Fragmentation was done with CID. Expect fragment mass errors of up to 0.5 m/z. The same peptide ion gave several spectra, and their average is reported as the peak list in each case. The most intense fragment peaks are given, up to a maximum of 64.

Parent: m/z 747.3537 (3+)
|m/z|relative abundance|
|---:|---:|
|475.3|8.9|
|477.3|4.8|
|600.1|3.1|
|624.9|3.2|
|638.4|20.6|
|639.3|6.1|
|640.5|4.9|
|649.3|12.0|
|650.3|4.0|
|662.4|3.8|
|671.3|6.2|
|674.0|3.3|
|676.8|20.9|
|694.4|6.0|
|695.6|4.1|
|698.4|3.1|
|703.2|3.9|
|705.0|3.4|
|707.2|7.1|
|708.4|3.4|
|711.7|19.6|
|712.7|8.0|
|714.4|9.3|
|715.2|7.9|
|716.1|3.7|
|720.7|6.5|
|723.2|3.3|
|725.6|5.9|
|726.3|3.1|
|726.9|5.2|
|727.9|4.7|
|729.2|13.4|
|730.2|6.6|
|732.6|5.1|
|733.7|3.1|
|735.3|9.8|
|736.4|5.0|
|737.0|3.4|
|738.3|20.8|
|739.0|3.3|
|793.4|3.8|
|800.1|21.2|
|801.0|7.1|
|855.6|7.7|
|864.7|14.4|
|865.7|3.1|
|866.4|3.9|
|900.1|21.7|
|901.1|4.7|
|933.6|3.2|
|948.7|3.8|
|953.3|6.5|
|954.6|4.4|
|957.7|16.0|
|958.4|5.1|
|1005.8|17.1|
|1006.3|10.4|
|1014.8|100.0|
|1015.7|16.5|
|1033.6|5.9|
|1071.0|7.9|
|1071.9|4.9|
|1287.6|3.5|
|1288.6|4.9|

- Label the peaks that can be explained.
  y3 +YHR 475.3; y4 +Y 638.4; y6 +DL 866.4; y7 +S 953.3; y10 2+ +KTD 649.3; y13 2+ +SVD 800.1; y14 2+ +E 864.7; y15 2+ +A 900.1; y16 2+ +D 957.7; y17 2+ +N 1014.8; y17 3+ 676.8; y18 2+ +L 1071.0; y18 3+ 714.4; b7 729.2; b12 1287.6; b18 2+ 1033.6; y4 isotope 639.3; b7 isotope 730.2

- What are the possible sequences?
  {"VLNDAESVDKTDSDLYYHR": 0.99}

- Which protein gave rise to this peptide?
  Probable mitochondrial import receptor subunit tom70 (tom70, O14217), residues 403 to 421.

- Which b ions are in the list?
  b7, b12 and b18.

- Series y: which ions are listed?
  y3, y4, y6, y7, y10, y13, y14, y15, y16, y17 and y18.

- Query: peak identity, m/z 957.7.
  Ion y16 2+ is the peak at m/z 957.7: the last 16 residues (DAESVDKTDSDLYYHR), charge 2+.